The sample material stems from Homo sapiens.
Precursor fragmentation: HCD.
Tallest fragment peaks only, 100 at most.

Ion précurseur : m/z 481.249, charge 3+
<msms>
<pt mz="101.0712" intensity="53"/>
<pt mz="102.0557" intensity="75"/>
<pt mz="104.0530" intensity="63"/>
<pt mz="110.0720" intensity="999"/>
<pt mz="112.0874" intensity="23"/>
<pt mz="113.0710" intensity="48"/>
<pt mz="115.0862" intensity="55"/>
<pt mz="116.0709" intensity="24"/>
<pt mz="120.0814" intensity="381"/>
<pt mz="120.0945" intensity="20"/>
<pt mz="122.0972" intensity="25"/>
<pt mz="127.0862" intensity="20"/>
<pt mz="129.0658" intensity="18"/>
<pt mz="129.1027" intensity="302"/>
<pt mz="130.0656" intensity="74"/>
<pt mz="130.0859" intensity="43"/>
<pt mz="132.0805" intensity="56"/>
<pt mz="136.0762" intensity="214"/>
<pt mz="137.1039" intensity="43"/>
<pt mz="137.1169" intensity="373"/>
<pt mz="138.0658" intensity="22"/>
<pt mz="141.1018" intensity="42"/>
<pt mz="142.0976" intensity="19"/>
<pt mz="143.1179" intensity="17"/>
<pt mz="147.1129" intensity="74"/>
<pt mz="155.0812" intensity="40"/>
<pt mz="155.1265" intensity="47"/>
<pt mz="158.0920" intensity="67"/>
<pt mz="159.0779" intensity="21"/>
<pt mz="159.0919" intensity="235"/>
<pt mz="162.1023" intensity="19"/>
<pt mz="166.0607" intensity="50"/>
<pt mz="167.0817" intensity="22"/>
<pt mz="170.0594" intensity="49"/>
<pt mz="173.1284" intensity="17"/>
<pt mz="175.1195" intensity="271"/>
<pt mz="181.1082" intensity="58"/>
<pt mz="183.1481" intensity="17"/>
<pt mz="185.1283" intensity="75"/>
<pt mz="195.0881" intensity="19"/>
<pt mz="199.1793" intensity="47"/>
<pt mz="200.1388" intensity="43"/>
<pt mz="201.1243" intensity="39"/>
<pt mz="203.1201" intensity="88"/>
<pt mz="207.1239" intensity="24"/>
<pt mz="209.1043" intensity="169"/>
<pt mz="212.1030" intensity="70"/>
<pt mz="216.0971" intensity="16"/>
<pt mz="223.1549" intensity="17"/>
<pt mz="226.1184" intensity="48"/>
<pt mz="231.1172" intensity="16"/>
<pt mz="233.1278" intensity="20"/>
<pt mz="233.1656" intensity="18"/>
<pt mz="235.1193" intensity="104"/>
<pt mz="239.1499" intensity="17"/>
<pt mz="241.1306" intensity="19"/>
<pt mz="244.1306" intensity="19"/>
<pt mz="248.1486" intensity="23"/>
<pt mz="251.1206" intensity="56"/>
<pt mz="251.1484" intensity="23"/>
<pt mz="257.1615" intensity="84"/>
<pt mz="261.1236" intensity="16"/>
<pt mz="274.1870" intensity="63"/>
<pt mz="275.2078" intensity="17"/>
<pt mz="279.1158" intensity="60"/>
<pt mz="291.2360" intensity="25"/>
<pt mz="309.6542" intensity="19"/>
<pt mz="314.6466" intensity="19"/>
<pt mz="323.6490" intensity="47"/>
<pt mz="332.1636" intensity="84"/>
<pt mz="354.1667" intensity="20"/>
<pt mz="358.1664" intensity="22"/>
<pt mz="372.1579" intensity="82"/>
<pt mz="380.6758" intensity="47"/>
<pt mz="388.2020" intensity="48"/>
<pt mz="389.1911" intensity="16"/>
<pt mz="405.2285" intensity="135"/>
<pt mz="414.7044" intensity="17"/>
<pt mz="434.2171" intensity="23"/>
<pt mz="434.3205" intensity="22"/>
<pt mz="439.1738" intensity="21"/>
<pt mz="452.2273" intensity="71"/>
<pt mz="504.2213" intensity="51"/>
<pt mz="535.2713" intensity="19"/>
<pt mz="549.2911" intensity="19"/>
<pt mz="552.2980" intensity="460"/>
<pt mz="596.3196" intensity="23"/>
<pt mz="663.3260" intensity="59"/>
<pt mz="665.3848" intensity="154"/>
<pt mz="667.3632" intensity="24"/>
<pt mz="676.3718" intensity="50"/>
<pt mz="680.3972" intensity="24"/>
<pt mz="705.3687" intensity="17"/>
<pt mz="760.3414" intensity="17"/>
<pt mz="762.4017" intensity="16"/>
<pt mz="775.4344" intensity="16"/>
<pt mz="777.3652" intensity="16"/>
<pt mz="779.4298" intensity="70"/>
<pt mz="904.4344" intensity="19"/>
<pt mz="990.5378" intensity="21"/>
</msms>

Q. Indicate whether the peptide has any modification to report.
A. No, none.

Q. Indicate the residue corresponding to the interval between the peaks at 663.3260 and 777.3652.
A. A gap of 114.0392 fits asparagine (N), residue mass 114.0429.

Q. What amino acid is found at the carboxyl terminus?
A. Residue: arginine (R).

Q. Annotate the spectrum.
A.
mz,ion
175.12,y1 +R
274.19,y2 +V
405.23,y3 +M
203.12,y3 2+
552.30,y4 +F
665.38,y5 +L
779.43,y6 +N
990.54,y8 +PN
209.10,b2 +HA
452.23,b4 +KD
663.33,b6 +PN
332.16,b6 2+
777.37,b7 +N
389.19,b7 2+
158.09,y1-NH3
257.16,y2-NH3
388.20,y3-NH3
535.27,y4-NH3
762.40,y6-NH3
434.22,b4-H2O
323.65,b6-NH3 2+
760.34,b7-NH3
380.68,b7-NH3 2+
181.11,a2
200.14,internal AK
212.10,internal PN
231.12,internal MV
244.13,internal KD
251.12,internal FM-CO
279.12,internal FM
104.05,immonium M
110.07,immonium H
112.09,immonium R-NH3
120.08,immonium F

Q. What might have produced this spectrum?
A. HAKDPNNLFMVR - 0.99

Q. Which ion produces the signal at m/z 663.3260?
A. Ion b6 is the peak at m/z 663.3260: the first 6 residues (HAKDPN), charge 1+.

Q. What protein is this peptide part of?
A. 26S proteasome non-ATPase regulatory subunit 2 (PSMD2, Q13200), residues 752 to 763.

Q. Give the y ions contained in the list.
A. y1, y2, y3, y4, y5, y6 and y8.